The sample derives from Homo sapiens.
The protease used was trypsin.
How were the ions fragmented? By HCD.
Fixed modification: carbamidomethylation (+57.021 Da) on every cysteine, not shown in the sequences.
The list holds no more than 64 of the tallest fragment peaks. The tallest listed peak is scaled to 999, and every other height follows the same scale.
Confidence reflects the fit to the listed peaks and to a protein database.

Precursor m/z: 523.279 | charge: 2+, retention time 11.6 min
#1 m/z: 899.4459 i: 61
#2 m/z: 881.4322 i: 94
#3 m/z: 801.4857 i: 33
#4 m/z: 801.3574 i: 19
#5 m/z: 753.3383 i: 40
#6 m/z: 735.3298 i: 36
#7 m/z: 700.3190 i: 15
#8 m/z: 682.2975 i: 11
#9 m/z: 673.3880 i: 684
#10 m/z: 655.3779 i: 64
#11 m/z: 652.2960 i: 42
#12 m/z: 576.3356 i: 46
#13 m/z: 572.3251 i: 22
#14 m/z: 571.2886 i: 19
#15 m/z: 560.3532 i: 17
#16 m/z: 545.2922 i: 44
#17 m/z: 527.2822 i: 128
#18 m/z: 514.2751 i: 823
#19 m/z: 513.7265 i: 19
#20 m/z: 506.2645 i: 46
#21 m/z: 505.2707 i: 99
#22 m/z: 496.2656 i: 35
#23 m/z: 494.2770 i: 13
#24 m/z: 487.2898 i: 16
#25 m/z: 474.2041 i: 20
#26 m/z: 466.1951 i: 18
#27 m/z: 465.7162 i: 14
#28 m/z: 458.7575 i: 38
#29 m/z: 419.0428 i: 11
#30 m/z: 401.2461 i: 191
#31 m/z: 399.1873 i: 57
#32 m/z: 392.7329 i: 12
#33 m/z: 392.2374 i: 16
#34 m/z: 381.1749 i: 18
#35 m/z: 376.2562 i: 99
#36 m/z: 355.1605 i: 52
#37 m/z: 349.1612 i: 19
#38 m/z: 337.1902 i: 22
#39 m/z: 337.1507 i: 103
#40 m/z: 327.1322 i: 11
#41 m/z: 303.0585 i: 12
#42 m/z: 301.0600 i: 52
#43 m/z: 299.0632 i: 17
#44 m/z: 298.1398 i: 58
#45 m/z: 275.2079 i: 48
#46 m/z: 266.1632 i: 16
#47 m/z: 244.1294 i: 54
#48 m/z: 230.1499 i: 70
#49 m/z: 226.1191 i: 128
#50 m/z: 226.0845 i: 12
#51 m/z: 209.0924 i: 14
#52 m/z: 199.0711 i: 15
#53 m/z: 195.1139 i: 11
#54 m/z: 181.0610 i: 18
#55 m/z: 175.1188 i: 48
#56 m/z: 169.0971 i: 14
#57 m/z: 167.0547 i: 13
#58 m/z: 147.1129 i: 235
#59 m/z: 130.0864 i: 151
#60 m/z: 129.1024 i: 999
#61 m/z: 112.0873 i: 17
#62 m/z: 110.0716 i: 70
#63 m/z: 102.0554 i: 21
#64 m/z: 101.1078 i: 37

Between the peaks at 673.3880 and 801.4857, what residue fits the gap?
Spacing 128.0977 -> lysine (K), residue mass 128.0950.

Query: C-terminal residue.
That is lysine (K).

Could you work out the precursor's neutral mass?
It is 1044.543 Da, since (m/z − 1.00728) × 2 gives that value.

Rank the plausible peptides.
  EDKPAETKK [99%]

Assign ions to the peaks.
101.1078: immonium K
102.0554: a1
129.1024: y1-18
130.0864: y1-17
147.1129: y1
169.0971: int PA
230.1499: int TK
244.1294: int DK
275.2079: y2
298.1398: int PAE
355.1605: b3-18
376.2562: y3
392.2374: y7-18^2+
392.7329: y7-17^2+
399.1873: int PAET
401.2461: y7^2+
458.7575: y8^2+
487.2898: y4-18
514.2751: precursor-18^2+
527.2822: int PAETK
576.3356: y5
652.2960: b6-18
655.3779: y6-18
673.3880: y6
753.3383: b7-18
801.4857: y7
881.4322: b8-18
899.4459: b8

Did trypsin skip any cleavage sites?
Missed sites: 1, after K8.

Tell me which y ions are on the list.
y1, y2, y3, y5, y6, y7 and y8.

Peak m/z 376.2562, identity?
The ion observed at m/z 376.2562 is y3. It represents the last 3 residues (TKK), charge 1+.

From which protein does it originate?
LIM domain and actin-binding protein 1 (LIMA1, Q9UHB6), residues 519 to 527.